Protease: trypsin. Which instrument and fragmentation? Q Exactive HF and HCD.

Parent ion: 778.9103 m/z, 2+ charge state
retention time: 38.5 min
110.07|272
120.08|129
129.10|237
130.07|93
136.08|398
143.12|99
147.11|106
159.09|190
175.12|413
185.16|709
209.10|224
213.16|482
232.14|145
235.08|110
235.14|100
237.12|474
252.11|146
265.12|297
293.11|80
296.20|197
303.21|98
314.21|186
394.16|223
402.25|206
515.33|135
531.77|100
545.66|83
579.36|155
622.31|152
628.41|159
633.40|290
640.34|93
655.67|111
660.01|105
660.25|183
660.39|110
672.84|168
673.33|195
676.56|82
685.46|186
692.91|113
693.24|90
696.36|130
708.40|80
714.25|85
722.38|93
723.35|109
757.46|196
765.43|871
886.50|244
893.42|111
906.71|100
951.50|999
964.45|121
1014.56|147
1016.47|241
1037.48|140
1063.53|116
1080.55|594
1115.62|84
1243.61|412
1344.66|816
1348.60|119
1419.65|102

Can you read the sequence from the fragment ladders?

The precursor ion (m/z 778.9103, charge 2+) has a neutral mass of 1555.806 Da.

Beginning at water plus a proton (19.018), read the y ions from the C-terminus:
y1 175.12: +156.10 = R
y2 303.21: +128.09 = K
y4 579.36: +276.15 = a gap, perhaps L/I + Y
y5 708.40: +129.04 = E
y6 765.43: +57.03 = G
y7 951.50: +186.07 = W
y8 1080.55: +129.05 = E
y9 1243.61: +163.06 = Y
y10 1344.66: +101.05 = T
Step from the final y ion to the whole peptide (MH+): 212.15 = a gap, perhaps L/I + V

b ions in order from the N-terminus, measured from a proton (1.007):
b2 213.16: +212.15 = a gap, perhaps L/I + V
b3 314.21: +101.05 = T

Putting the steps together: <gap 212.15>TYEWGE<gap 276.15>KR. This is not a full sequence.

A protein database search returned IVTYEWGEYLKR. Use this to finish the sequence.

The gap of 212.15 is IV, calculated 212.152.
The gap of 276.15 is YL, calculated 276.147.
The peptide's calculated mass is 1555.803 Da.

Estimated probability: 0.99
Fragment ions:
ion	m/z
immonium Y	136.08
immonium W	159.09
y1	175.12
a2	185.16
b2	213.16
TY-28 internal	237.12
TY internal	265.12
YE internal	293.11
b3-18	296.20
y2	303.21
b3	314.21
TYE internal	394.16
y8-18^2+	531.77
y4	579.36
y9^2+	622.31
y10^2+	672.84
y10^2+ isotope	673.33
y5	708.40
y6	765.43
y7	951.50
y8-17	1063.53
y8	1080.55
y9	1243.61
y10	1344.66